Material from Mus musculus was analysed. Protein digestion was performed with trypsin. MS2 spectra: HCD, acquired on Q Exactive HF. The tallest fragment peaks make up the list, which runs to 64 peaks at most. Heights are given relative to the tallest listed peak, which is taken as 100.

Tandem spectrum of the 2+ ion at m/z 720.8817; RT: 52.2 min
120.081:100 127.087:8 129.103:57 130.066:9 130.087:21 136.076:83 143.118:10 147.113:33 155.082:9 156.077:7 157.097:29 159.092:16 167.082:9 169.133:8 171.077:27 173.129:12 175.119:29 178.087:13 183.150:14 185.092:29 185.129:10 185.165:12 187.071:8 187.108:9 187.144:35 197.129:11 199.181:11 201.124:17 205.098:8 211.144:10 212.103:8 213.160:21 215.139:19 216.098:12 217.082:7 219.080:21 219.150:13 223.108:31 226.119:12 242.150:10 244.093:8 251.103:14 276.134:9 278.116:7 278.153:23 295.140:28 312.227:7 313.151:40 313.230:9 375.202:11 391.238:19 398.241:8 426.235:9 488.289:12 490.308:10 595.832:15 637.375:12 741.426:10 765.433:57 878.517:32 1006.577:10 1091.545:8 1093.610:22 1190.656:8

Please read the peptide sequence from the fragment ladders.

The precursor's neutral mass is 1439.749 Da, given m/z 720.8817 and charge 2+.

From a start of water plus a proton (19.018), the y ions read from the C-terminal end:
y1 147.113: +128.095 = K
y2 278.153: +131.040 = M
y3 391.238: +113.085 = L/I
y4 490.308: +99.070 = V
y5 637.375: +147.067 = F
y? 765.433: +128.058 = a gap that may be Q, or A + G (this step gives no order)
y? 878.517: +113.084 = L/I
y? 1006.577: +128.060 = Q
y? 1093.610: +87.033 = S
y? 1190.656: +97.046 = P
Interval from the last y ion to the full peptide (MH+): 250.10 = a gap that may be S + Y (this step gives no order)

Together the steps give [250.10 Da]PSQL[128.058 Da]FVLMK, with each open stretch written as its mass. Read L as L or I.

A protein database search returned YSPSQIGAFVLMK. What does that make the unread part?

Gap 250.10 -> YS (250.095)
Gap 128.058 -> GA (128.059)
Whole peptide: calculated 1439.748 Da, measured 1439.749.

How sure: near certain, 99%
Matched peaks: y1 (147.11) | y2 (278.15) | y3 (391.24) | y4 (490.31) | y5 (637.38) | y7 (765.43) | y8 (878.52) | y9 (1006.58) | y10 (1093.61) | y11 (1190.66) | y11^2+ (595.83) | b2 (251.10) | y1-H2O (129.10) | y1-NH3 (130.09) | a2 (223.11) | int SP-CO (157.10) | int SP-H2O (167.08) | int SP (185.09) | int VL-CO (185.17) | int VL (213.16) | int SQ (216.10) | int QI (242.15) | int GAF (276.13) | int PSQ-H2O (295.14) | int PSQ (313.15) | int GAFV (375.20) | int PSQI (426.24) | imm(F) (120.08) | imm(Y) (136.08)